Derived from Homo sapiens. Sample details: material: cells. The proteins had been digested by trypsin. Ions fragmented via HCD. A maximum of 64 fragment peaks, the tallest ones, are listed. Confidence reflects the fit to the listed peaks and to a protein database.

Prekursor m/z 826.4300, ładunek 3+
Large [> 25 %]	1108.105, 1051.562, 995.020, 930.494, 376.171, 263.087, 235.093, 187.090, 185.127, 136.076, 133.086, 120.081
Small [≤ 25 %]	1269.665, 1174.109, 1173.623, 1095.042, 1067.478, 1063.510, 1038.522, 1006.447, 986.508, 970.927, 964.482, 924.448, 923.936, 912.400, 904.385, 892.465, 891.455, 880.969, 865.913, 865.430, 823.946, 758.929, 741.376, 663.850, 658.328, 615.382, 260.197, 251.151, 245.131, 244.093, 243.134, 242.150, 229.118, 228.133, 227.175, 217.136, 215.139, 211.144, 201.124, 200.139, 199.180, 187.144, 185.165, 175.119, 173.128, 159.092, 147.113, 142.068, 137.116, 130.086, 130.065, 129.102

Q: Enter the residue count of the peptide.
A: It has 21 residues.

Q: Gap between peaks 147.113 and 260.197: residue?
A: Observed 113.084, residue mass 113.084, matched to leucine or isoleucine (L/I).

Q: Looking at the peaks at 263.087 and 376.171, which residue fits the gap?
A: The gap is 113.084, which matches leucine or isoleucine (L/I), residue mass 113.084.

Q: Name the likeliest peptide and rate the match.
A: MMILEVDETRLAESMIQNLIK
Certainty: 99%

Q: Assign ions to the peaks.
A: 147.113 (y1), 260.197 (y2), 187.144 (y3++), 615.382 (y5), 758.929 (y13++), 880.969 (y15++), 930.494 (y16++), 995.020 (y17++), 1051.562 (y18++), 1108.105 (y19++), 1173.623 (y20++), 263.087 (b2), 376.171 (b3), 129.102 (y1-H2O), 130.086 (y1-NH3), 986.508 (y17-NH3++), 235.093 (a2)

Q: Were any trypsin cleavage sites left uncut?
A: 1 skipped, after R10.

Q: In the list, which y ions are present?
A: y1, y2, y3, y5, y13, y15, y16, y17, y18, y19 and y20.